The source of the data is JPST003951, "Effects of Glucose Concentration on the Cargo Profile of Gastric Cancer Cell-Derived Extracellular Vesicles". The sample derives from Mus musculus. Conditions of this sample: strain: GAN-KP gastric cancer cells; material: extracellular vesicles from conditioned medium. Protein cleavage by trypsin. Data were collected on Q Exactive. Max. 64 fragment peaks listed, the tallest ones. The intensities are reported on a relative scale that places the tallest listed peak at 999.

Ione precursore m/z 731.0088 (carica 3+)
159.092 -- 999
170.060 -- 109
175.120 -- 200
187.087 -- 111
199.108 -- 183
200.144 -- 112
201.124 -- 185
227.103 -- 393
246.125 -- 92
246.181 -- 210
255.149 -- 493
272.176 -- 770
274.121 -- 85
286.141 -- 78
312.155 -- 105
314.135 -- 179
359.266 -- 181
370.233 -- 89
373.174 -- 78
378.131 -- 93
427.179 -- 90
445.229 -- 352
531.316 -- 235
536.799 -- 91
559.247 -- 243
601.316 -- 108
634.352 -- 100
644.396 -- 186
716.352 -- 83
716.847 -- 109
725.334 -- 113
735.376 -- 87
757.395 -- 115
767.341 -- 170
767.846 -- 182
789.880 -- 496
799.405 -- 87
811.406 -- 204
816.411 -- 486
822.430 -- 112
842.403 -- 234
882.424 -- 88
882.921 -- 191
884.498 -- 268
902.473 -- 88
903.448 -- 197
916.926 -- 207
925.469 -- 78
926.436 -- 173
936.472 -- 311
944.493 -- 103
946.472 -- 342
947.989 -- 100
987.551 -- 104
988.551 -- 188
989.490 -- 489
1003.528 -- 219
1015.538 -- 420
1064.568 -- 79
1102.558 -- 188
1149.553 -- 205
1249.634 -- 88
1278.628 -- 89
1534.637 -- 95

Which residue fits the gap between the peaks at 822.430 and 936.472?
The separation is 114.042, consistent with asparagine (N) at residue mass 114.043.

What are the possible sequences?
1. (-17.03)-QDISWFDDHKNSTGSLTTR 0.99

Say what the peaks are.
m/z 159.092: immonium W
m/z 175.120: y1
m/z 312.155: a3
m/z 378.131: int FDD
m/z 427.179: b4
m/z 601.316: y11²⁺
m/z 634.352: y6
m/z 716.352: y13²⁺
m/z 716.847: y13²⁺ isotope
m/z 725.334: prec-NH3³⁺
m/z 789.880: y14²⁺
m/z 822.430: y8
m/z 882.921: y15²⁺
m/z 926.436: y16²⁺
m/z 936.472: y9
m/z 1064.568: y10

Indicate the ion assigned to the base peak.
The ion at m/z 159.092 is immonium W, corresponding to the immonium ion of tryptophan.

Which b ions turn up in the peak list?
b4.

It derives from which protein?
ATP-dependent translocase ABCB1 (Abcb1b, P06795), residues 797 to 815.

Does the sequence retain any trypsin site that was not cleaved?
Yes; the enzyme missed 1, after K10.